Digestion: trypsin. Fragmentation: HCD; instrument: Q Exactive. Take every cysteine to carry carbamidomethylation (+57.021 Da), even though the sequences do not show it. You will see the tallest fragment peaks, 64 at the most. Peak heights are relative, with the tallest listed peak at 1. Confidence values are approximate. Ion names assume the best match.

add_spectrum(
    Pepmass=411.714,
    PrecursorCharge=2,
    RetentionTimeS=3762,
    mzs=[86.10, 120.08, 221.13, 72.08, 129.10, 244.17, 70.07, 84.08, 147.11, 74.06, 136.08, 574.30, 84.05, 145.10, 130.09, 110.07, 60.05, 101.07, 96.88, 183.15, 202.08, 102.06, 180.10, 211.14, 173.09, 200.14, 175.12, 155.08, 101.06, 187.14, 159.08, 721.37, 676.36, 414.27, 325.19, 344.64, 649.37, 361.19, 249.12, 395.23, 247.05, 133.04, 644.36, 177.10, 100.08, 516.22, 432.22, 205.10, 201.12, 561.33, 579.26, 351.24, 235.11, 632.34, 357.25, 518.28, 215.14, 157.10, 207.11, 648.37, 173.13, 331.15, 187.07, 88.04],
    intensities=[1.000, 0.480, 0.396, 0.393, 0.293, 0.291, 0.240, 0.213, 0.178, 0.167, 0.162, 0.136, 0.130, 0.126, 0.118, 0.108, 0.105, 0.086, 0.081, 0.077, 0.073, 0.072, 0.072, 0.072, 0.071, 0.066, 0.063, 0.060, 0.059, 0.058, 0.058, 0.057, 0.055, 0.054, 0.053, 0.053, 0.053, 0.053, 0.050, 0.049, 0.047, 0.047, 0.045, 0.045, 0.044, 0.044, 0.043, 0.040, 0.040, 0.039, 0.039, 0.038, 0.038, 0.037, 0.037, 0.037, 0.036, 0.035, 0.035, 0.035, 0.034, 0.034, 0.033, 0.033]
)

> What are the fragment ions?
* 70.07 = Imm-P
* 72.08 = Imm-V
* 74.06 = a1
* 84.08 = Imm-K-NH3
* 120.08 = Imm-F
* 129.10 = y1-H2O
* 130.09 = y1-NH3
* 133.04 = Imm-C(cam)
* 147.11 = y1
* 221.13 = a2
* 244.17 = y2
* 249.12 = b2
* 331.15 = int(CAV)
* 361.19 = y6++
* 414.27 = y4
* 574.30 = y5
* 579.26 = b5
* 721.37 = y6

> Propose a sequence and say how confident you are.
TFCAVPK
ID confidence: 98%

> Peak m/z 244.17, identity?
Ion: y2. m/z: 244.17. Corresponds to the last 2 residues (PK), charge 1+.

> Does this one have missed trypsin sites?
Count: 0.

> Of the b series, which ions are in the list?
b2 and b5.

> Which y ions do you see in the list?
y1, y2, y4, y5 and y6.